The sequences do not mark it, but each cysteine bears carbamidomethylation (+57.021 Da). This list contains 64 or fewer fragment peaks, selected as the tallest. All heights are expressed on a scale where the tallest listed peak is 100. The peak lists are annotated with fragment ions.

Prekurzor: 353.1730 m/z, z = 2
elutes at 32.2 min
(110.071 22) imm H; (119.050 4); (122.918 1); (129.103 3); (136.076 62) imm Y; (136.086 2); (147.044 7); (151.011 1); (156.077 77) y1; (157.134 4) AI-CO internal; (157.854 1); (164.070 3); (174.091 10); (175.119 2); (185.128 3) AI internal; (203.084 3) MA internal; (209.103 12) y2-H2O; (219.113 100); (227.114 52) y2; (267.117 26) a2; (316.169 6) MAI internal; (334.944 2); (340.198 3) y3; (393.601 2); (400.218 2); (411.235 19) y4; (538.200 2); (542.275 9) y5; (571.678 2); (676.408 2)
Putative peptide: YMAIAH
Confidence: secure, 99%
Modified residues: none; Cleavages seen: 5 of 5; Source protein: Probable G-protein coupled receptor 173 (GPR173, Q9NS66); Observed mass: 704.331 Da; Stretches of unproven order: none

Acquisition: Source organism: Homo sapiens. Note that fragmentation was by HCD.